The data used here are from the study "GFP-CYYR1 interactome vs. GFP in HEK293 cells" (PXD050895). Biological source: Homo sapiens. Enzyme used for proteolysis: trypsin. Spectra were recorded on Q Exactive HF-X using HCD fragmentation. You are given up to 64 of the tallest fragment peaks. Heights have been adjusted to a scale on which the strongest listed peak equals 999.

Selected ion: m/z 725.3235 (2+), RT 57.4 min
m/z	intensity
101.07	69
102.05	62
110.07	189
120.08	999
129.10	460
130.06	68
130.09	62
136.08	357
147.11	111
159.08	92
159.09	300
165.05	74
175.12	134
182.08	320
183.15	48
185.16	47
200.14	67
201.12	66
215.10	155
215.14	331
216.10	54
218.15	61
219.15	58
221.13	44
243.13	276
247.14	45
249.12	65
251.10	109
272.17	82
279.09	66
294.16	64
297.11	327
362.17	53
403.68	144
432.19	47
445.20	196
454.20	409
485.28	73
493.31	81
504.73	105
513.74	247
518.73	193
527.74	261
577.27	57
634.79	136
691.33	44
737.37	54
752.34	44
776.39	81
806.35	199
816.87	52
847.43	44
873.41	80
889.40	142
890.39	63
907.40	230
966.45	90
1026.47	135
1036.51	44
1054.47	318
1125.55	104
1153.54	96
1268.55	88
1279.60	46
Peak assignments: 182.08 is y1+; 297.11 is y2+; 294.16 is b2+; 691.33 is b5+; 806.35 is b6+; 403.68 is b6++; 907.40 is b7+; 454.20 is b7++; 1054.47 is b8+; 527.74 is b8++; 1153.54 is b9+; 577.27 is b9++; 1268.55 is b10+; 634.79 is b10++; 279.09 is y2-H2O+; 889.40 is b7-H2O+; 445.20 is b7-H2O++; 518.73 is b8-H2O++; 1125.55 is a9+; 215.10 is internal-VD; 219.15 is internal-FV-CO; 221.13 is internal-TF-CO; 247.14 is internal-FV; 249.12 is internal-TF; 251.10 is internal-SY; 362.17 is internal-FVD; 110.07 is imm(H); 120.08 is imm(F); 136.08 is imm(Y)
Leading candidate: HRFSYDTFVDY
Certainty: 0.99
Alternatives: none
Mods: none
Molecular formula: C68H88N16O20
Theoretical neutral mass: 1448.6361 Da
Precursor mass error: -2.5 ppm
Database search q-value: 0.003
Protein match: E3 ubiquitin-protein ligase RNF114 (RNF114, Q9Y508)
Organism: Homo sapiens
Peptide ends: one end was not made by the enzyme